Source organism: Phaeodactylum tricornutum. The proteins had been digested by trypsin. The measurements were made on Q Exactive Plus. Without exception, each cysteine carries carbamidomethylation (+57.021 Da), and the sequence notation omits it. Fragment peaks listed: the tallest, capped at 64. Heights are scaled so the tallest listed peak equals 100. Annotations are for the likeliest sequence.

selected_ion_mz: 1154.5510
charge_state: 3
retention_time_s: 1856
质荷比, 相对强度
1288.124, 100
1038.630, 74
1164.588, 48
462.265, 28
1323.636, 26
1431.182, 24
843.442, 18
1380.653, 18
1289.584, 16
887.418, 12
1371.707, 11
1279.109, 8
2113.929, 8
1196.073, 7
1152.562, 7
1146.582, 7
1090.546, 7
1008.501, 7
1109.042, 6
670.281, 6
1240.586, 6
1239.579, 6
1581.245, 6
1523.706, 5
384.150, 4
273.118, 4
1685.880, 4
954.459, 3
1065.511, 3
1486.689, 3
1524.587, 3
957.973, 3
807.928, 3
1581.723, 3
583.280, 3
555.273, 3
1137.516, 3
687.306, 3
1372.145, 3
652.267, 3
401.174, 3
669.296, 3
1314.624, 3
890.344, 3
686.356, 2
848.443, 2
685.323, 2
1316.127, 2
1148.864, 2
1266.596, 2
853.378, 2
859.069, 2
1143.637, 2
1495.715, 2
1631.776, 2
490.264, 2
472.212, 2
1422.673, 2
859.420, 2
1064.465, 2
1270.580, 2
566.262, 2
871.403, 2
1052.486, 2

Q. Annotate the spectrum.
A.
462.265,y4
848.443,y8
1371.707,y13
686.356,y13^2
807.928,y15^2 +SR
1685.880,y16 +A
843.442,y16^2
957.973,y18^2 +ND
1008.501,y19^2 +T
1065.511,y20^2 +N
1109.042,y21^2 +S
1152.562,y22^2 +S
1196.073,y23^2 +S
1239.579,y24^2 +S
1288.124,y25^2 +P
1323.636,y26^2 +A
1380.653,y27^2 +N
1431.182,y28^2 +T
1523.706,y30^2 +GQ
887.418,b9
1279.109,y25-H2O^2
1314.624,y26-H2O^2
1372.145,y27-NH3^2
1422.673,y28-NH3^2
1486.689,y29-NH3^2
583.280,b6-H2O
685.323,b7-NH3
859.420,a9
1148.864,precursor-NH3^3
273.118,internal TNG
401.174,internal TNGQ

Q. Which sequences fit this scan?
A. TVTNGQTNAPSSSSNTNDASRPPVTEATVDSTVR
Estimated probability: 0.99